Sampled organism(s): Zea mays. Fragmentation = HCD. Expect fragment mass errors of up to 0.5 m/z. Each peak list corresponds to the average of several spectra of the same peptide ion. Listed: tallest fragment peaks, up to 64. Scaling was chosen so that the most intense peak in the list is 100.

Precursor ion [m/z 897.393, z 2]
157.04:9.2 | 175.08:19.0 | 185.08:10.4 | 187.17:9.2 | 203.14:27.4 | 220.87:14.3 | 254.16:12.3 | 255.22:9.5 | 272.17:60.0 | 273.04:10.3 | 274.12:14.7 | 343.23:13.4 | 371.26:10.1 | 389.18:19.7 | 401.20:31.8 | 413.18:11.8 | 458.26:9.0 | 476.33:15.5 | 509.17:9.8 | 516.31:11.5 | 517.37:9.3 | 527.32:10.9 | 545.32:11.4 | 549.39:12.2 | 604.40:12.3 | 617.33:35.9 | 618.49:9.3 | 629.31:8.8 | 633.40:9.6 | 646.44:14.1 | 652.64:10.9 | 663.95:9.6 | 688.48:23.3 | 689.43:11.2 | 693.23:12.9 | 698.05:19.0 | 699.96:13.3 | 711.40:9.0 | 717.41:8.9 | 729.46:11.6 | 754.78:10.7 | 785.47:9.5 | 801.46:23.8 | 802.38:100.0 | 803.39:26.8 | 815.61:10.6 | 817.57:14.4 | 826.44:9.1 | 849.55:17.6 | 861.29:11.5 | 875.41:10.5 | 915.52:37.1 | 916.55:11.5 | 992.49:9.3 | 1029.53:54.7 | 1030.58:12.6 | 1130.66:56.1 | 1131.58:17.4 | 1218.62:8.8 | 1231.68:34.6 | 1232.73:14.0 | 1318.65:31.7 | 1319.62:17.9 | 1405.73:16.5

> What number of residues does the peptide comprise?
Peptide length = 17 residues.

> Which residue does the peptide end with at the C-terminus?
Arginine, symbol R.

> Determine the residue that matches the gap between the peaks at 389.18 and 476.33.
Here the gap is 87.15, a match for serine (S) with its residue mass of 87.03.

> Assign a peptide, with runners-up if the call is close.
SDADSSTTNINATDEPR (very strong, 99%)

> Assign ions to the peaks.
| m/z | ion |
|---|---|
| 175.08 | a2 or y1 |
| 185.08 | b2-H2O |
| 203.14 | b2 |
| 254.16 | y2-H2O |
| 272.17 | y2 |
| 274.12 | b3 |
| 371.26 | b4-H2O |
| 389.18 | b4 |
| 401.20 | y3 |
| 458.26 | b5-H2O or y8 2+ |
| 476.33 | b5 |
| 516.31 | y4 |
| 545.32 | b6-H2O |
| 617.33 | y5 |
| 618.49 | y5 M+1 |
| 688.48 | y6 |
| 689.43 | y6 M+1 |
| 802.38 | y7 |
| 803.39 | y7 M+1 |
| 861.29 | b9-H2O |
| 915.52 | y8 |
| 916.55 | y8 M+1 |
| 992.49 | b10 |
| 1029.53 | y9 |
| 1030.58 | y9 M+1 |
| 1130.66 | y10 |
| 1131.58 | y10 M+1 |
| 1231.68 | y11 |
| 1232.73 | y11 M+1 |
| 1318.65 | y12 |
| 1319.62 | y12 M+1 |
| 1405.73 | y13 |

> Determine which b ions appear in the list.
b2, b3, b4, b5 and b10.